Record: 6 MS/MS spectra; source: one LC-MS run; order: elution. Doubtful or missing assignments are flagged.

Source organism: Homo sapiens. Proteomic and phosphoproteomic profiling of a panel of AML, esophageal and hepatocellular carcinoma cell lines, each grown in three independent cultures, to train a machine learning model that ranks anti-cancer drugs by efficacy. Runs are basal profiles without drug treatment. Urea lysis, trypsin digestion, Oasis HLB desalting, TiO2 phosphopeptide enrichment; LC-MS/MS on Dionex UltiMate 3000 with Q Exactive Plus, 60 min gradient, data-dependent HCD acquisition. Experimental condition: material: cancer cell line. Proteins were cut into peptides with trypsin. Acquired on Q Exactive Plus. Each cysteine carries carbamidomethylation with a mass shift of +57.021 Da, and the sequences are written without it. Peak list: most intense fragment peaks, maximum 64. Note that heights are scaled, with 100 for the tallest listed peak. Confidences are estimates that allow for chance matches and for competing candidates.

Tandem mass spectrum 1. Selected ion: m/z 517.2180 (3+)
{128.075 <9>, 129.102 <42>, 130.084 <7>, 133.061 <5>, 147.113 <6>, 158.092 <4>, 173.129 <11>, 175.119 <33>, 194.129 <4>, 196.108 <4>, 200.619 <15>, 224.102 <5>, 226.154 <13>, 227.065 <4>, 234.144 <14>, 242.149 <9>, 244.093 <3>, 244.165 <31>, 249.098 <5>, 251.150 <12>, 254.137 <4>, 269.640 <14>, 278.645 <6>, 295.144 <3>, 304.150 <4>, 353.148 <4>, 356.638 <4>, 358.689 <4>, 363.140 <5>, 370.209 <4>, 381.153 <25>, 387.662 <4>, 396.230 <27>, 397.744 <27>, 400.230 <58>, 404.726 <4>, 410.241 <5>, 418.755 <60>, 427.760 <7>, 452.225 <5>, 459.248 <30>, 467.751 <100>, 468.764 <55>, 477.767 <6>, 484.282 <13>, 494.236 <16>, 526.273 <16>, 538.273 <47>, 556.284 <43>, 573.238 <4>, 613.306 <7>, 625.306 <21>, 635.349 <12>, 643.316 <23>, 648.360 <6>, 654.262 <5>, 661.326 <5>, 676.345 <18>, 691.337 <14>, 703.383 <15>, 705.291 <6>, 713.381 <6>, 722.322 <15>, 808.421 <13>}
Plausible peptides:
  DQHLNNSSSS[Phospho]PQR	80%
  DQHLNNSSS[Phospho]SPQR	20%
Positional isomers that this scan does not fully resolve.
From protein: Pericentriolar material 1 protein (PCM1, Q15154); Measured neutral mass: 1548.632 Da
Explained peaks under the best match: y1-NH3 (158.092) | y1 (175.119) | y3++ (200.619) | b2-NH3 (227.065) | b2 (244.093) | y5-H3PO4++ (278.645) | b6-NH3++ (353.148) | b3-H2O (363.140) | b3 (381.153) | y3 (400.230) | b4 (494.236) | y5-H3PO4 (556.284) | y6-H3PO4 (643.316) | y5 (654.262) | b6-NH3 (705.291) | b6 (722.322)

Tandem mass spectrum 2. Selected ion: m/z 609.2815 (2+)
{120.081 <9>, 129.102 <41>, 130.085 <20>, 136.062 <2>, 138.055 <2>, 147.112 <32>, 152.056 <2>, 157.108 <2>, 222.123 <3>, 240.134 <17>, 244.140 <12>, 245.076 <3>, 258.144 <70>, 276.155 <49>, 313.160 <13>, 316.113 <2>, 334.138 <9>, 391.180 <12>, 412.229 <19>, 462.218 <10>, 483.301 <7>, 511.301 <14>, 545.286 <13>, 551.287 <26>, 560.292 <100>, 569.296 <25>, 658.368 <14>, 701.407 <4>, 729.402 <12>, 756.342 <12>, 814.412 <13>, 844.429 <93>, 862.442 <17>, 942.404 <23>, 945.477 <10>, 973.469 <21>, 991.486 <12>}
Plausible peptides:
  RSS[Phospho]VVFADEK	95%
Precursor error: -0.4 ppm; Intensity explained: 79%; From protein: Dedicator of cytokinesis protein 2 (DOCK2, Q92608); Measured neutral mass: 1216.548 Da
Explained peaks: imm(F) (120.081) | y1-H2O (129.102) | y1-NH3 (130.085) | y1 (147.112) | b2 (244.140) | internal-DE (245.076) | y2-H2O (258.144) | y2 (276.155) | b3-H3PO4 (313.160) | internal-ADE (316.113) | internal-FAD (334.138) | y3 (391.180) | b4-H3PO4 (412.229) | y4 (462.218) | b5-H3PO4 (511.301) | p-H3PO4++ (560.292) | b6-H3PO4 (658.368) | b7-H3PO4 (729.402) | b6 (756.342) | b8-H3PO4 (844.429) | b8 (942.404) | b9-H3PO4 (973.469)

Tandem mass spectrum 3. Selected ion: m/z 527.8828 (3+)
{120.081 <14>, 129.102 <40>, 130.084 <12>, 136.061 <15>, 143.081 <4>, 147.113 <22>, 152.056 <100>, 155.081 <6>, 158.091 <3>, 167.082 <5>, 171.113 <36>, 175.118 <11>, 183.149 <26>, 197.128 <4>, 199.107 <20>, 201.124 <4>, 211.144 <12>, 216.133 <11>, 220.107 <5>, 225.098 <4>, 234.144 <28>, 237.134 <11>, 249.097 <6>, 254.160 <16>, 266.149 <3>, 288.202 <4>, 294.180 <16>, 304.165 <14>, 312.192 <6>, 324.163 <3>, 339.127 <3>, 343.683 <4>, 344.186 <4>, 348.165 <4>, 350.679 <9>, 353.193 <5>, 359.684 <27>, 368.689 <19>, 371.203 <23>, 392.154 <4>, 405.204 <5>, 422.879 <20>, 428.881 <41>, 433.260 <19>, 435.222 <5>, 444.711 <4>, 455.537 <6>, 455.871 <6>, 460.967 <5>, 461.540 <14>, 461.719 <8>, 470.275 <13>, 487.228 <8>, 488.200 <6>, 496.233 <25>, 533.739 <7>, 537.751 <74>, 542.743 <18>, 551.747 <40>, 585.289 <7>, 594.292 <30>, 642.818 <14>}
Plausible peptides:
  TPLT[Phospho]S[Phospho]ADEHVHSK	70%
  T[Phospho]PLTS[Phospho]ADEHVHSK	25%
Positional isomers that this scan does not fully resolve.
From protein: Centrosomal protein of 170 kDa (CEP170, Q5SW79); Measured neutral mass: 1580.627 Da
Explained peaks under the best match: y1-H2O (129.102) | y1-NH3 (130.084) | y1 (147.113) | a2 (171.113) | b2 (199.107) | y2-H2O (216.133) | y2 (234.144) | b3-H2O (294.180) | y5++ (304.165) | b3 (312.192) | y3-H2O (353.193) | y6-H2O++ (359.684) | y6++ (368.689) | y3 (371.203) | y8++ (461.719) | y4 (470.275) | y9-H3PO4++ (496.233)

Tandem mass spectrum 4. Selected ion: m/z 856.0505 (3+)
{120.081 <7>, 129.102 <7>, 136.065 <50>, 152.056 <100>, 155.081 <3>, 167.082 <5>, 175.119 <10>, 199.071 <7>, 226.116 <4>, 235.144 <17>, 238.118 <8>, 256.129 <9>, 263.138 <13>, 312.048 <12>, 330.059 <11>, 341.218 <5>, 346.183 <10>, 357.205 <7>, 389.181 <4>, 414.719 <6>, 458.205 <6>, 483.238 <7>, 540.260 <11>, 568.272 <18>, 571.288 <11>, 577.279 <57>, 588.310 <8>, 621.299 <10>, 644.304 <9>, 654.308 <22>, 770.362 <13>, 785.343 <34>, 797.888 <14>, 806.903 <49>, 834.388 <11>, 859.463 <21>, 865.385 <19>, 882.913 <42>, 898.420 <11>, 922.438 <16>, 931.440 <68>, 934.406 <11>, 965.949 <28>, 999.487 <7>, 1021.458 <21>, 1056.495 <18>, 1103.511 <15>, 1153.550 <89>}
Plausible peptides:
  IPYQS[Phospho]PVSSSESAPGTIMNGHGGGR	80%
Measured neutral mass: 2565.130 Da
Explained peaks: y1 (175.119) | internal-APG (226.116) | internal-SAP-H2O (238.118) | internal-SAP (256.129) | y4 (346.183) | internal-PYQ (389.181) | y5 (483.238) | y6 (540.260) | y12-H2O++ (568.272) | b5-H3PO4 (571.288) | y12++ (577.279) | y7 (654.308) | y8 (785.343) | b7 (865.385) | y9 (898.420) | b8-H2O (934.406) | y10 (999.487) | y11 (1056.495) | y12 (1153.550)

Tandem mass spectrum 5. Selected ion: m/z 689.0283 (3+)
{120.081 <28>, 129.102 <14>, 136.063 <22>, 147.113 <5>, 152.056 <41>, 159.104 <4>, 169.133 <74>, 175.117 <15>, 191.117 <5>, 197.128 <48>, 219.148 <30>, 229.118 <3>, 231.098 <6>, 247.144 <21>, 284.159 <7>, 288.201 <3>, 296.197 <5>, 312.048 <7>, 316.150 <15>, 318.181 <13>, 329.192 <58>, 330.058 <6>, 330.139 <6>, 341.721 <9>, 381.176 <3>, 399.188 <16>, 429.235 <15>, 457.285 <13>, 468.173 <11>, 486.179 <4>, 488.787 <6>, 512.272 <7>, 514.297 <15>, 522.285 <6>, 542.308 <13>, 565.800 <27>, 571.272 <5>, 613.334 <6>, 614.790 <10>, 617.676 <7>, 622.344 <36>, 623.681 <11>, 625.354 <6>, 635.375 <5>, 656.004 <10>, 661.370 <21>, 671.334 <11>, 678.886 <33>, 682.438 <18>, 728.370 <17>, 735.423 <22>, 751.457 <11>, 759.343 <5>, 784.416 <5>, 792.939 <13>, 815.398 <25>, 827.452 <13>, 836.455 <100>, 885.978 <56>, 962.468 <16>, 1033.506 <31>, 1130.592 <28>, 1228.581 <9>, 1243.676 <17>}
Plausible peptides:
  VPVSDLLLSYES[Phospho]PKKPGR	99%
Precursor error: -1.3 ppm; Intensity explained: 58%; From protein: Tubulin-specific chaperone E (TBCE, Q15813); Measured neutral mass: 2064.063 Da
Explained peaks: a2 (169.133) | y1 (175.117) | b2 (197.128) | internal-DL (229.118) | internal-PVS (284.159) | b3 (296.197) | internal-SDL (316.150) | y3 (329.192) | y6++ (341.721) | internal-PVSD (399.188) | internal-SDLL (429.235) | y4 (457.285) | internal-PVSDL (512.272) | y9-H3PO4++ (522.285) | y10-H3PO4++ (565.800) | y9++ (571.272) | y10++ (614.790) | y11-H3PO4++ (622.344) | internal-PVSDLL (625.354) | y17+++ (656.004) | y11++ (671.334) | y12-H3PO4++ (678.886) | y6 (682.438) | y13-H3PO4++ (735.423) | y7-H3PO4 (751.457) | y13++ (784.416) | y14-H3PO4++ (792.939) | y15-H3PO4++ (836.455) | y10-H3PO4 (1130.592) | y10 (1228.581) | y11-H3PO4 (1243.676)

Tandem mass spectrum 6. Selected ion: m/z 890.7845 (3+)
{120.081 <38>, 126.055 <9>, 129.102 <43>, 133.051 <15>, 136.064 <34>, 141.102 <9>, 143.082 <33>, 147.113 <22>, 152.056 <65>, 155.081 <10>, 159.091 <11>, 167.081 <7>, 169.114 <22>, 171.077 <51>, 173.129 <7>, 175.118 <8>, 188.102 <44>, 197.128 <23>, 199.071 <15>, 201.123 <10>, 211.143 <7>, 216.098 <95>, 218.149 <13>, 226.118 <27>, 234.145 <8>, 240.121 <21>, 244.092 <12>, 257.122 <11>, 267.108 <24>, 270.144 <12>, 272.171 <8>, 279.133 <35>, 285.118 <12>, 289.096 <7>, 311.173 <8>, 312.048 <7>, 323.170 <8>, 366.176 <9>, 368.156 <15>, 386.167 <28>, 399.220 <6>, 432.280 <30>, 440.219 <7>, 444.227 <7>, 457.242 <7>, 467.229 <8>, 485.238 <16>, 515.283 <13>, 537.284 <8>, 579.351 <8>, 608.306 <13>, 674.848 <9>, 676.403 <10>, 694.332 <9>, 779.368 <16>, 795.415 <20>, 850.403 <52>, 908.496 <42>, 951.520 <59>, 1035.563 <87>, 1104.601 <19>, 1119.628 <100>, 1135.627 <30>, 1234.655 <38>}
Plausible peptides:
  NTSTVVS[Phospho]PSLLEKDPAFQMITIAK	65%
  NTSTVVSPS[Phospho]LLEKDPAFQMITIAK	20%
Positional isomers that this scan does not fully resolve.
From protein: Syntaxin-binding protein 4 (STXBP4, Q6ZWJ1); Measured neutral mass: 2669.332 Da
Explained peaks under the best match: imm(F) (120.081) | y1-H2O (129.102) | y1 (147.113) | a2 (188.102) | b2-NH3 (199.071) | y2-NH3 (201.123) | b2 (216.098) | y2 (218.149) | b3-H2O (285.118) | b4-H2O (386.167) | y4 (432.280) | b5-H2O (485.238) | y6 (676.403) | y8 (951.520) | y19-H3PO4++ (1035.563) | y10 (1119.628) | y21-H3PO4++ (1135.627) | y11 (1234.655)